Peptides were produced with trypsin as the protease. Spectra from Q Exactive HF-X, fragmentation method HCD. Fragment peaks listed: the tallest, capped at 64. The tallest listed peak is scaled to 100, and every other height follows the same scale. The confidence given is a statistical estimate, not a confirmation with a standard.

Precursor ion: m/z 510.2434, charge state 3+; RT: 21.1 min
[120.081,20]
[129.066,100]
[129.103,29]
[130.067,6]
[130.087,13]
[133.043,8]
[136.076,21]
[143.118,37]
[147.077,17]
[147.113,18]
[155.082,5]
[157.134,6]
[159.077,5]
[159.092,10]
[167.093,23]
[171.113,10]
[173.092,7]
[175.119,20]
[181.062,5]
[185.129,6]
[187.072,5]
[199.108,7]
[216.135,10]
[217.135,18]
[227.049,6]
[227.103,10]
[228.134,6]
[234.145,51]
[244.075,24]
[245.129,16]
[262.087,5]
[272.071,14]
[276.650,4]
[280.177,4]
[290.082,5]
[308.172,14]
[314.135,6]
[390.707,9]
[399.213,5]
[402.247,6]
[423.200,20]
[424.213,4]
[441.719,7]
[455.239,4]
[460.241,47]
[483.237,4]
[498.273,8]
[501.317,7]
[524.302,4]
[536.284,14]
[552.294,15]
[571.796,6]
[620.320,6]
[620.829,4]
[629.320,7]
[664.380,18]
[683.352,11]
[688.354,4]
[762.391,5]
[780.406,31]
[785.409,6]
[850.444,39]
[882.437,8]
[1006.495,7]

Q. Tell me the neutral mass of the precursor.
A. Evaluating 3 × (m/z − 1.00728) gives 1527.708 Da.

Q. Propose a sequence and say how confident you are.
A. EC[Carbamidomethyl]PFLH[Carbamidomethyl]IDPESK
ID confidence: good

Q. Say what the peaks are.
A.
m/z 120.081: F immonium
m/z 129.103: y1-H2O
m/z 130.087: y1-NH3
m/z 133.043: C(cam) immonium
m/z 147.113: y1
m/z 173.092: y3-H2O++
m/z 216.135: y2-H2O
m/z 234.145: y2
m/z 262.087: a2
m/z 272.071: b2-H2O
m/z 290.082: b2
m/z 314.135: PES internal
m/z 423.200: H[Carbamidomethyl]ID internal
m/z 441.719: y7++
m/z 455.239: FLH[Carbamidomethyl] internal
m/z 460.241: y4
m/z 536.284: LH[Carbamidomethyl]ID internal
m/z 552.294: PFLH[Carbamidomethyl] internal
m/z 571.796: y9++
m/z 620.320: y10++
m/z 688.354: y6
m/z 780.406: PFLH[Carbamidomethyl]ID internal
m/z 882.437: y7

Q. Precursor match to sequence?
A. The expected m/z is 510.2415, making the error +3.7 ppm.